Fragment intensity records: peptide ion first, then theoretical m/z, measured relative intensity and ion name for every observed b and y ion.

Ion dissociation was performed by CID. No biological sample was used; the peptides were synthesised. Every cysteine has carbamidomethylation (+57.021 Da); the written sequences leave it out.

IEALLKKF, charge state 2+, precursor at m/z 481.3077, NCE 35
166.086 29 y1
243.134 54 b2
268.184 4 y4(2+)
294.181 17 y2
314.171 26 b3
334.721 1 b6(2+)
360.244 29 y6(2+)
398.768 35 b7(2+)
422.276 15 y3
424.766 28 y7(2+)
427.255 16 b4
535.360 24 y4
540.339 12 b5
648.444 21 y5
668.434 6 b6
719.481 100 y6
796.529 38 b7
848.524 12 y7

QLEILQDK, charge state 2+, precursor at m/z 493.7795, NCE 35
242.150 6 b2
262.140 18 y2
373.208 12 y6(2+)
390.198 47 y3
503.282 100 y4
616.366 24 y5
745.409 24 y6

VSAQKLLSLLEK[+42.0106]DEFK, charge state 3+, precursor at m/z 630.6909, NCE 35
187.108 2 b2
294.181 14 y2
314.195 2 b6(2+)
354.682 4 y5(2+)
370.737 2 b7(2+)
386.203 6 b4
414.253 4 b8(2+)
419.203 9 y6(2+)
423.224 6 y3
470.795 29 b9(2+)
475.745 29 y7(2+)
514.298 7 b5
527.337 43 b10(2+)
532.287 9 y8(2+)
538.251 32 y4
575.803 12 y9(2+)
591.858 33 b11(2+)
676.911 23 b12(2+)
688.887 1 y11(2+)
708.356 47 y5
734.424 10 b13(2+)
740.466 20 b7
752.935 6 y12(2+)
798.946 34 b14(2+)
816.964 7 y13(2+)
827.499 15 b8
837.399 100 y6
852.483 66 y14(2+)
872.480 42 b15(2+)
895.999 22 y15(2+)
940.583 34 b9
950.483 42 y7
1053.667 12 b10
1063.567 4 y8
1150.599 5 y9
1182.709 2 b11

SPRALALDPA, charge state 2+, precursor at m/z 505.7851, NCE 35
185.092 3 b2
187.108 36 y2
263.161 1 b5(2+)
302.135 27 y3
341.193 3 b3
412.230 5 b4
413.743 4 y8(2+)
415.219 3 y4
461.261 10 b9(2+)
462.269 7 y9(2+)
486.256 7 y5
525.314 6 b5
596.352 6 b6
599.340 2 y6
670.377 1 y7
709.436 44 b7
824.462 100 b8
826.478 3 y8

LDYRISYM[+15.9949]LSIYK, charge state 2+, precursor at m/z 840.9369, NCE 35
310.176 3 y2
510.292 3 y4
629.810 1 b10(2+)
645.350 1 y10(2+)
726.881 100 y11(2+)
770.412 1 y6
784.395 4 y12(2+)
1171.582 2 b9
1371.698 5 b11
1534.761 3 b12